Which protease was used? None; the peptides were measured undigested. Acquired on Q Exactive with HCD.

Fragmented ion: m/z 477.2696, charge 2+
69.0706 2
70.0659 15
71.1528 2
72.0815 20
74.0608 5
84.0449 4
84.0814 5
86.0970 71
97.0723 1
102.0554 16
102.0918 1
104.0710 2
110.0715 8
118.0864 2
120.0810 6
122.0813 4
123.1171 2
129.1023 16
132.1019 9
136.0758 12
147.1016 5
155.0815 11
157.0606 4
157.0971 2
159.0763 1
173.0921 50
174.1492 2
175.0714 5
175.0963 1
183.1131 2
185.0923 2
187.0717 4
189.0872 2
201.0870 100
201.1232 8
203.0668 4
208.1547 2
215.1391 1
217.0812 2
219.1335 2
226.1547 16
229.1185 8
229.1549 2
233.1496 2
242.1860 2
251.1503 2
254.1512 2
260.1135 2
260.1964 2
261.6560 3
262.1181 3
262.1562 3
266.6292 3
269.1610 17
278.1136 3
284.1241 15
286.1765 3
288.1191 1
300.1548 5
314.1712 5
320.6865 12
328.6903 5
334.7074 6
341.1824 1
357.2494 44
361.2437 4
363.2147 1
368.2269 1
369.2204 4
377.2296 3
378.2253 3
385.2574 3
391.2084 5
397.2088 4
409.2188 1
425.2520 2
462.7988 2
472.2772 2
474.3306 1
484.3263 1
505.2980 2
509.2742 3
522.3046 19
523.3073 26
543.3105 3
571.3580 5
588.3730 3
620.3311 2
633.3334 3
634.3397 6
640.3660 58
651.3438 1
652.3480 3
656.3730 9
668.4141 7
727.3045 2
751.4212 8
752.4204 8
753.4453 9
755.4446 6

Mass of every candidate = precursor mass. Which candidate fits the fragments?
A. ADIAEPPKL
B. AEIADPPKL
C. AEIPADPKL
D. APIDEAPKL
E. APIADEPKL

C. Matching b and y ions: 5 for A, 9 for B, 11 for C, 4 for D and 3 for E.

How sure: very strong
Assigned peaks: b2 = 201.0870, immonium L/I = 86.0970, y6 = 640.3660, a2 = 173.0921, y3 = 357.2494, int. PK = 226.1547, immonium E = 102.0554, int. PAD = 284.1241, immonium P = 70.0659, y6^2 = 320.6865, y7 = 753.4453, y1 = 132.1019, b3 = 314.1712, immonium K-NH3 = 84.0814, immonium E-H2O = 84.0449, int. IPAD = 397.2088, int. AD = 187.0717, int. PADPK = 509.2742, y7^2 = 377.2296, a3 = 286.1765, y5 = 543.3105, y2 = 260.1964, y4 = 472.2772, y2-H2O = 242.1860, y7-H2O^2 = 368.2269, int. DPK = 341.1824, int. AD-CO = 159.0763
Looks chimeric with: AEVEPGVHL (2+), giving y2 = 269.1610, b3 = 300.1548, y4 = 425.2520, y5 = 522.3046, y6 = 651.3438